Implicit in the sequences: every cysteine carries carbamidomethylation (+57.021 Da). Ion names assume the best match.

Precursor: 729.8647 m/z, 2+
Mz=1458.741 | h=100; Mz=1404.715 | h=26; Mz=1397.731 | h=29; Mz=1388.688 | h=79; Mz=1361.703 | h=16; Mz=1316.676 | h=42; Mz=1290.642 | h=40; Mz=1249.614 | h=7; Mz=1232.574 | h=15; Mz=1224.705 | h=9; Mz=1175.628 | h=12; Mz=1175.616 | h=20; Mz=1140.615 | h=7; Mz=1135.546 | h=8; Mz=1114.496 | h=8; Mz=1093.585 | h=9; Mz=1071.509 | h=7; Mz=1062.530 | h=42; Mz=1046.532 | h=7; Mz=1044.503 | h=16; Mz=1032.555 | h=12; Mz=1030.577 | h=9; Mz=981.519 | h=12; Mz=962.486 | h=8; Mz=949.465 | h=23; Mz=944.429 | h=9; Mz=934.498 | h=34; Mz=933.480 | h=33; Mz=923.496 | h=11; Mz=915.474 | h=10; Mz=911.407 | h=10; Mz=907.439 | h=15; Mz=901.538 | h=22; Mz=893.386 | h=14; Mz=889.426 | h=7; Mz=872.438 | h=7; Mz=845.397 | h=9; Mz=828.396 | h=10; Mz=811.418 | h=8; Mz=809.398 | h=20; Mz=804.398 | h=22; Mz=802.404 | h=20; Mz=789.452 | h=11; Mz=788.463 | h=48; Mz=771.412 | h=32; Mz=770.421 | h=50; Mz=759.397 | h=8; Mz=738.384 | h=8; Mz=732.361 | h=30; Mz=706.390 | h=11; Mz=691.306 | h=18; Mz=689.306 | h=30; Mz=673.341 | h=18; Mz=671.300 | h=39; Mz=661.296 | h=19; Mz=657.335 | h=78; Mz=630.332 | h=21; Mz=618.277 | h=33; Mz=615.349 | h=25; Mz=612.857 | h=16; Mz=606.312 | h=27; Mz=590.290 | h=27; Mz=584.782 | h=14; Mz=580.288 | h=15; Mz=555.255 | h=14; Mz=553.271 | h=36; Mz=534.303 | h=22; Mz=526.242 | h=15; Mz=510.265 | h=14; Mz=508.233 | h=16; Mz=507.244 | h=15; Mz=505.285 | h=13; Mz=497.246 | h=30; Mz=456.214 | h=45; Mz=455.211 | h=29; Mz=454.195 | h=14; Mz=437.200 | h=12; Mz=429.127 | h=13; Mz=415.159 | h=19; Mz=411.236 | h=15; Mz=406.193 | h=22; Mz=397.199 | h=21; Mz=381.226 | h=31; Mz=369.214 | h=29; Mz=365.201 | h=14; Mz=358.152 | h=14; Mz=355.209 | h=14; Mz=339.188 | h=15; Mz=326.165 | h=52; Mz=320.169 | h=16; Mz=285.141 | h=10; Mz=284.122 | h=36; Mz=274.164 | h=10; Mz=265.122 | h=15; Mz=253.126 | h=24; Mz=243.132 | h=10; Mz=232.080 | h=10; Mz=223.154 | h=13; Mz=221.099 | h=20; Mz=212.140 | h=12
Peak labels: 253.13 is y2 | 381.23 is y3 | 510.27 is y4 | 657.34 is y5 | 770.42 is y6 | 933.48 is y7 | 1062.53 is y8 | 1175.62 is y9 | 1290.64 is y10 | 284.12 is b3 | 526.24 is b5 | 689.31 is b6 | 802.40 is b7 | 949.47 is b8 | 915.47 is y7-H2O | 1044.50 is y8-H2O | 508.23 is b5-H2O | 671.30 is b6-H2O | 455.21 is PDLE internal | 618.28 is PDLEY internal
Proposed sequence: APDLEYLFEKPH
ID confidence: confident
Lower-ranked matches: none in contention
Mass error: -2.9 ppm
Intensity explained: 28%
Backbone bonds with an ion: 9 of 11
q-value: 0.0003
Source protein: Succinate dehydrogenase assembly factor 2, mitochondrial (Sdhaf2, Q8C6I2)
Protein positions: 153-164
Species: Mus musculus

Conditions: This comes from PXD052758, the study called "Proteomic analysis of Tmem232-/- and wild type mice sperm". Species: Mus musculus. Sample conditions: material: sperm from caudal epididymis; time: 8 weeks old; multiplexed genotypes: Tmem232 knockout and wild type. Enzyme: trypsin. For these measurements the instrument was timsTOF Pro. Multiply charged fragments may be listed at their singly charged m/z, since the data were charge-deconvoluted.